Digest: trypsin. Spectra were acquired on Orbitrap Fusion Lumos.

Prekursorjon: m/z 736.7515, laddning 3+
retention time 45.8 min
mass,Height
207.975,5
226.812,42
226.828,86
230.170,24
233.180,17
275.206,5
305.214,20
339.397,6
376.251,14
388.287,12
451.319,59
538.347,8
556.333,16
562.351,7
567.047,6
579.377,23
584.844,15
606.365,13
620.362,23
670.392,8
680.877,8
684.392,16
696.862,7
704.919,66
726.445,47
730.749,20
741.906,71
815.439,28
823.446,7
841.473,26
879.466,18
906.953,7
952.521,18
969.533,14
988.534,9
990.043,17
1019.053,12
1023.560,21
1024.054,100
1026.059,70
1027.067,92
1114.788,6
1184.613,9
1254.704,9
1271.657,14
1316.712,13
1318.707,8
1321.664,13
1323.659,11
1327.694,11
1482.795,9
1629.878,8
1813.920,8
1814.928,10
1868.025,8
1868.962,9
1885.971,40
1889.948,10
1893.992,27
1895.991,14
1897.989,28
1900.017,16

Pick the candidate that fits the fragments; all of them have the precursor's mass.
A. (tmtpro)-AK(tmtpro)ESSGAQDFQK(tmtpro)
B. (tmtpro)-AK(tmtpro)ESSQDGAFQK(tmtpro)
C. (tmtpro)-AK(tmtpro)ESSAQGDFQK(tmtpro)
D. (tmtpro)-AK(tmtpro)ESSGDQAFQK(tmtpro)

(tmtpro)-AK(tmtpro)ESSGAQDFQK(tmtpro), option A. In terms of matched b and y ions, the counts are 17 for A, 14 for B, 14 for C and 13 for D.

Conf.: 0.99
Annotated peaks: 305.214 is intact tag; 376.251 is b1; 451.319 is y1; 556.333 is b5^2; 562.351 is y2-NH3; 579.377 is y2; 584.844 is b6^2; 620.362 is b7^2; 684.392 is b8^2; 726.445 is y3; 730.749 is parent-H2O^3; 741.906 is b9^2; 815.439 is b10^2; 841.473 is y4; 879.466 is b11^2; 969.533 is y5; 1184.613 is y8; 1271.657 is y9; 1482.795 is b9; 1629.878 is b10